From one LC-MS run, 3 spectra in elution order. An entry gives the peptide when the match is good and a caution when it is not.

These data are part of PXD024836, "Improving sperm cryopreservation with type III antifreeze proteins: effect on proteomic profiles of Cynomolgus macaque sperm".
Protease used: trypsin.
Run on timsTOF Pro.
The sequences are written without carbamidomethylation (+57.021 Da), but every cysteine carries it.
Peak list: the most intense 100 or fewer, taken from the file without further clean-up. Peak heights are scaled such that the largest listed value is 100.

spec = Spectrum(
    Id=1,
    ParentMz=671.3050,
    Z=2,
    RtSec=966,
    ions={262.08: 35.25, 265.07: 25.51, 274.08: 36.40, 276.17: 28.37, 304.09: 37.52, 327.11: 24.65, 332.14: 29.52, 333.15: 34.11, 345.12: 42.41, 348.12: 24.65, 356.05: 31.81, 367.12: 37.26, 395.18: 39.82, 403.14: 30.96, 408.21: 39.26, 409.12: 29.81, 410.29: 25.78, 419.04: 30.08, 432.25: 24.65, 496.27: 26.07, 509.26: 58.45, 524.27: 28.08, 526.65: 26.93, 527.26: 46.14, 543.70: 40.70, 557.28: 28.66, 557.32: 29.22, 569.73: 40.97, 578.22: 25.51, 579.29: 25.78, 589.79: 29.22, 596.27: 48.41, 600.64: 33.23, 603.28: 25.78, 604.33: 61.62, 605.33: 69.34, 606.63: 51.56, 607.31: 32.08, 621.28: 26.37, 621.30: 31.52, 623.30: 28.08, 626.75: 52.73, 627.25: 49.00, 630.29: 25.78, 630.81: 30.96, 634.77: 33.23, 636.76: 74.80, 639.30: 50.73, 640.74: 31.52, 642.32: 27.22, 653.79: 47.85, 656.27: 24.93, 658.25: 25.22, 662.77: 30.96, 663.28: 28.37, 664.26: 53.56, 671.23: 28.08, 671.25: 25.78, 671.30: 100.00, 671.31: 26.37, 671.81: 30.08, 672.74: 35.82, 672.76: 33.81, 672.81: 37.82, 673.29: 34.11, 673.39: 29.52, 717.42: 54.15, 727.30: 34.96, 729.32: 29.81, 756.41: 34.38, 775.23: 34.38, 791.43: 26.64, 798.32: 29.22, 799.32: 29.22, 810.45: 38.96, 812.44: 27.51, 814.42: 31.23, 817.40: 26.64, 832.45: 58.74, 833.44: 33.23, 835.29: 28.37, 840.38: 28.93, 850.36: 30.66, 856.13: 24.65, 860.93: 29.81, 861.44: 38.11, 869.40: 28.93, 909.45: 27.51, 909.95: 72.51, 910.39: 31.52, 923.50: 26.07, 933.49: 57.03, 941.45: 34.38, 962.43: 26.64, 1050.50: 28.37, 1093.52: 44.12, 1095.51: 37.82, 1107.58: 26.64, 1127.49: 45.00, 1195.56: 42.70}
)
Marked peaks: y2 +TR = 276.17; y5 +NTL = 604.33; y6 +I = 717.42; y7 +D = 832.45; y8 +T = 933.49; y9 +C = 1093.52; b3 +M[Oxidation]TC = 409.12; y7-NH3²⁺ = 408.21; b7-NH3 = 835.29; precursor-CH4SO²⁺ = 639.30; precursor²⁺ = 671.30
Interpretation: M[Oxidation]TCTDINTLTR (90%)
PTMs: oxidation on M1 | Elemental formula: C52H92N16O21S2 | Precursor neutral mass: 1340.595 Da

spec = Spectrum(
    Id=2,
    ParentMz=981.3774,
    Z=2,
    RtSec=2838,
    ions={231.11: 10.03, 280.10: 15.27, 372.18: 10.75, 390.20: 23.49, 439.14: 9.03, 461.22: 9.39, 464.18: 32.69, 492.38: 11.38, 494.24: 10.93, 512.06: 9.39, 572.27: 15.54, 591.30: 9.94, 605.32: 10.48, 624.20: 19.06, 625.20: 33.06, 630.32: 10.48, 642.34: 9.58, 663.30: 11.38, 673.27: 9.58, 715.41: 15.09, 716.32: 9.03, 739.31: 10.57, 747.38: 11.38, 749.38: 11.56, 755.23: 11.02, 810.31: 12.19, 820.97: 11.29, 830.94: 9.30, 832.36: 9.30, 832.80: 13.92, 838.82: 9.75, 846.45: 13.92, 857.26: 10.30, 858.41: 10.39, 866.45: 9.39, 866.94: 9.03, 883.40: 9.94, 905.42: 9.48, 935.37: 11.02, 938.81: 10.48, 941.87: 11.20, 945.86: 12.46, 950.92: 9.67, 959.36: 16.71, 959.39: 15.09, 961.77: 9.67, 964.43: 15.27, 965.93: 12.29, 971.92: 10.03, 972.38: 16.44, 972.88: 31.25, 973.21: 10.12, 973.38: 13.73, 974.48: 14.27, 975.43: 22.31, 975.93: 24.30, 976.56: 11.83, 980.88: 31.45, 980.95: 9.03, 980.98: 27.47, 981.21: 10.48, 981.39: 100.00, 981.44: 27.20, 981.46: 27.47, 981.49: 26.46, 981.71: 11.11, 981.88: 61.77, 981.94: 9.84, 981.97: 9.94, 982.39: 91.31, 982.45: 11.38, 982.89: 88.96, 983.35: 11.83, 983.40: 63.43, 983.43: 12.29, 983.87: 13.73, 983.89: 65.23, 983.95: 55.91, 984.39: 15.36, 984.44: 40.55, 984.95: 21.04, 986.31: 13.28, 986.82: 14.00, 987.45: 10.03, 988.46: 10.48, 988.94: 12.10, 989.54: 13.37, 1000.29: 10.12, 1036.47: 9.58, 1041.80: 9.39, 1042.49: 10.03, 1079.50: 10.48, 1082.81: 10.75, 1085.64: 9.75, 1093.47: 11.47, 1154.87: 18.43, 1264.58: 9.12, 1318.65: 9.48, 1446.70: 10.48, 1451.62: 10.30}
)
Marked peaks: y2 +M[Oxidation]N = 280.10; y4 +PS = 464.18; y5 +C = 624.20; b6 = 747.38; b8 +GC = 964.43; b9 +E = 1093.47; b3-NH3 = 372.18; precursor-H2O²⁺ = 972.38; precursor-H2O²⁺ 13C = 972.88; precursor-H2O²⁺ 13C2 = 973.38
Interpretation: LQFMVQGCENMCPSM[Oxidation]N (75%); or other (25%)
Precursor neutral mass: 1960.740 Da

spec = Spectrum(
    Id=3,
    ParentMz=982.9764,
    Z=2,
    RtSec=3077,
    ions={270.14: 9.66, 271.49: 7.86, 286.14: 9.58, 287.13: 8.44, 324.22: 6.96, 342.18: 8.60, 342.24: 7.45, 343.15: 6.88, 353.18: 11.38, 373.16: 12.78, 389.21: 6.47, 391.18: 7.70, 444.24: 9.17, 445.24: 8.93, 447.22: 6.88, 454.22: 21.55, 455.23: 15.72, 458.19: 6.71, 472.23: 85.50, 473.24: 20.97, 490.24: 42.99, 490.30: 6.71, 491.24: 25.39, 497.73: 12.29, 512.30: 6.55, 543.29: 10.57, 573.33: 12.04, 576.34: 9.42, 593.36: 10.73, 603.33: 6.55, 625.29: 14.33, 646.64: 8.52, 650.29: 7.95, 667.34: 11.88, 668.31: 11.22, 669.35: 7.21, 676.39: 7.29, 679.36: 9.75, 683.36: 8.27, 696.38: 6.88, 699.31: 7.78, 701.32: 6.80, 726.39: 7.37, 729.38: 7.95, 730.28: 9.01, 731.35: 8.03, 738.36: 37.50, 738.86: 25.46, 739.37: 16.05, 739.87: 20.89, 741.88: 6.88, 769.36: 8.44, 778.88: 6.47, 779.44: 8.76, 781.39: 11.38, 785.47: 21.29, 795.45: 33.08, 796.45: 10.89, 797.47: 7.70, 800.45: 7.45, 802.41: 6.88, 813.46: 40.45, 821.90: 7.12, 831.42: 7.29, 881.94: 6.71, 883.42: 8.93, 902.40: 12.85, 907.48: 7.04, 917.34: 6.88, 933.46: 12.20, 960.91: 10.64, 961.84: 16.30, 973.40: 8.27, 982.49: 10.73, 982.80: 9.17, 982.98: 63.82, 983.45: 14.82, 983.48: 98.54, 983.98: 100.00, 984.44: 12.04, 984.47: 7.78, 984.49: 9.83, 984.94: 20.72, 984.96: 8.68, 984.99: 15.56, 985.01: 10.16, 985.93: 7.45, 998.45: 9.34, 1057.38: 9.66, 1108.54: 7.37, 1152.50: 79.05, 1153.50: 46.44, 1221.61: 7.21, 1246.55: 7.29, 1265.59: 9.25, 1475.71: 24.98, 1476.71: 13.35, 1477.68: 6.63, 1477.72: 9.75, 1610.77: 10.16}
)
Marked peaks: y3 +VSH = 342.18; y6 +PLD = 667.34; y10 = 1152.50; y11 +L = 1265.59; y13 +PL = 1475.71; y13²⁺ = 738.36; y15²⁺ +SV = 831.42; y16²⁺ +T = 881.94; b4 = 391.18; b5 +V = 490.24; b8 +PLL = 813.46; y14-H2O²⁺ = 778.88; b3-H2O = 286.14; b4-H2O = 373.16; b5-H2O = 472.23; b8-H2O = 795.45; a8 = 785.47; precursor²⁺ = 982.98; b5-H2O 13C = 473.24; y13²⁺ 13C = 738.86; y13²⁺ 13C2 = 739.37; y13²⁺ 13C3 = 739.87; b8-H2O 13C = 796.45; precursor²⁺ 13C = 983.48; precursor²⁺ 13C2 = 983.98; precursor²⁺ 13C3 = 984.49; y10 13C = 1153.50; y13 13C = 1476.71; y13 13C2 = 1477.72
Interpretation: TTTSVPLLPNNCPLDVSH (90%)
PTMs: only the fixed ones | Elemental formula: C84H137N23O29S | Precursor neutral mass: 1963.938 Da